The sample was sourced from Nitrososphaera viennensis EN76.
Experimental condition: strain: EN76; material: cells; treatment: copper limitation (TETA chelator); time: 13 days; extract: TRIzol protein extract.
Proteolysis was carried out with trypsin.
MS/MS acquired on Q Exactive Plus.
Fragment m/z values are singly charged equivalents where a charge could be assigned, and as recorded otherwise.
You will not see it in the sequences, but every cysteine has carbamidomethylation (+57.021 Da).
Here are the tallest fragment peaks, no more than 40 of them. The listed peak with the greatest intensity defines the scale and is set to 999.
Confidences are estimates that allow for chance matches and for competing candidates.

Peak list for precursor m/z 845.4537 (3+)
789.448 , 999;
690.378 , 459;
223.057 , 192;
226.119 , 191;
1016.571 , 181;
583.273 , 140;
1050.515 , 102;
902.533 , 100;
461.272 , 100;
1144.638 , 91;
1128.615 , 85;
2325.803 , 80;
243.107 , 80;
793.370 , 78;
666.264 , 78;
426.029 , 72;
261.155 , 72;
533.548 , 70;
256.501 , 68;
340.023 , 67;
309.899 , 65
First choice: GGIPLENEPQIEIQNIVASASLGGK
Assignment confidence: 90%
Mass error: +0.2 ppm
Intensity explained: 74%
Backbone bonds with an ion: 7 of 24
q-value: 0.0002
Protein: TATA-box-binding protein (tbp, A0A060HKL2)
Protein's organism: Nitrososphaera viennensis
Order not fixed by the main ion series: G1-I13, A18-A20, S21-L22, G23-K25
Identified fragments:
789.448 , 999 y9;
690.378 , 459 y8;
223.057 , 192 ?;
226.119 , 191 internal-PQ;
1016.571 , 181 y11;
583.273 , 140 internal-PLENE;
1050.515 , 102 ?;
902.533 , 100 y10;
461.272 , 100 y5;
1144.638 , 91 y12;
1128.615 , 85 ?;
2325.803 , 80 ?;
243.107 , 80 internal-QN;
793.370 , 78 b8-NH3;
666.264 , 78 ?;
426.029 , 72 ?;
261.155 , 72 y3;
533.548 , 70 ?;
256.501 , 68 ?;
340.023 , 67 ?;
309.899 , 65 ?